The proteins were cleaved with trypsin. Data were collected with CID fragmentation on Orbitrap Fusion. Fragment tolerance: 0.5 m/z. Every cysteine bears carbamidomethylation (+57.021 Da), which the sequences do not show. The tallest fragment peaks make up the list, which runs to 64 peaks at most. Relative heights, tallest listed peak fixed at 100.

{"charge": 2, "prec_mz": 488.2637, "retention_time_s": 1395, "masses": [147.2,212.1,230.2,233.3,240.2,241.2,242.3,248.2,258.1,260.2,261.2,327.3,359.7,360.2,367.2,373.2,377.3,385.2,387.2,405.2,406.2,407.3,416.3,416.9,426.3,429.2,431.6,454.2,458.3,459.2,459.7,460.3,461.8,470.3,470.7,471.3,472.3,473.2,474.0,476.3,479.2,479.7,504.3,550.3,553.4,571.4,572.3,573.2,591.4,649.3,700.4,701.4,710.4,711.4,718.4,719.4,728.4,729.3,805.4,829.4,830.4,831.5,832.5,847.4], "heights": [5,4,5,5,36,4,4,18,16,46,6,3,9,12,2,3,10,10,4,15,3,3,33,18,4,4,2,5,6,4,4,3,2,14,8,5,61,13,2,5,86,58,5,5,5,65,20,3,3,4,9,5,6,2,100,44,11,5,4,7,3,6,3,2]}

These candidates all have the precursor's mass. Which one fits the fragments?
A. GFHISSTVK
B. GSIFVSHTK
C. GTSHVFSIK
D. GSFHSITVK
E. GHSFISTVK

The answer is B.

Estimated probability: 0.99
Peak labels: 147.2 = y1 | 240.2 = b3-H2O | 248.2 = y2 | 258.1 = b3 | 359.7 = y6(2+) | 367.2 = y3-H2O | 385.2 = y3 | 387.2 = b4-H2O | 405.2 = b4 | 406.2 = b4+i | 416.3 = y7(2+) | 454.2 = y4-H2O | 459.7 = y8(2+) | 472.3 = y4 | 473.2 = y4+i | 476.3 = a5 | 479.2 = p-H2O(2+) | 504.3 = b5 | 553.4 = y5-H2O | 571.4 = y5 | 572.3 = y5+i | 591.4 = b6 | 700.4 = y6-H2O or a7 | 710.4 = b7-H2O | 711.4 = b7-H2O+i | 718.4 = y6 | 719.4 = y6+i | 728.4 = b7 | 729.3 = b7+i | 829.4 = b8 | 830.4 = b8+i | 831.5 = y7 | 832.5 = y7+i